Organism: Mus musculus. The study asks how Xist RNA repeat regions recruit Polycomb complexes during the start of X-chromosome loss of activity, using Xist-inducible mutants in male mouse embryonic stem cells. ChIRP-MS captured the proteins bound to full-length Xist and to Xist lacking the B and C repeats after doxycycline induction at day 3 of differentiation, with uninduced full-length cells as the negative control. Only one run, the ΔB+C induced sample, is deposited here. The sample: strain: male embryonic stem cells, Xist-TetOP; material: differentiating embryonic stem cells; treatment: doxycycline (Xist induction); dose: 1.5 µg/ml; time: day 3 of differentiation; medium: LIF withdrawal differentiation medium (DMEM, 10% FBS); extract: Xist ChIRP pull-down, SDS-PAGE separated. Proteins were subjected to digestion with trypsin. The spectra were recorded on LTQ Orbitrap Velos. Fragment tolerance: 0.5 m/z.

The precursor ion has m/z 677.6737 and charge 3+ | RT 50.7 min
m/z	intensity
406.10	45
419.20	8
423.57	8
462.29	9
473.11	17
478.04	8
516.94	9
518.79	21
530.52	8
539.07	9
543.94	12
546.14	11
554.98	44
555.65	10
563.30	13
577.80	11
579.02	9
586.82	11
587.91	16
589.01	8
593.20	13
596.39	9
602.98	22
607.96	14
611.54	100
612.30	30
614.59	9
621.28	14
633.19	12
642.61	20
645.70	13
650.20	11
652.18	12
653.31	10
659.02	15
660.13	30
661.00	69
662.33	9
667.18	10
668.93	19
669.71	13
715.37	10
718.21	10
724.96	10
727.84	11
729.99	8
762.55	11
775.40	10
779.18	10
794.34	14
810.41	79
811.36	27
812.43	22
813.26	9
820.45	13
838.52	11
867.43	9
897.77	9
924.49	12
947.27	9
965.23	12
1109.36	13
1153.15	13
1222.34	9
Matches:
- EC(pam)SQPVMVYIPPQAELR 0.90
Elemental formula: C89H143N23O27S2 | Mass error: +1.4 ppm | Bonds covered: 5 of 16 | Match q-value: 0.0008 | Protein's organism: Mus musculus | Measured neutral mass: 2029.999 Da | Residues whose order the peaks leave open: E1-V6, M7-V8, P12-R17
Ions assigned:
y7²⁺: 406.10
y8²⁺: 462.29
y9²⁺: 543.94
b9²⁺: 554.98
b10²⁺: 611.54
y11²⁺: 659.02
b11²⁺: 660.13
b6: 715.37
y7: 810.41
y7+i: 811.36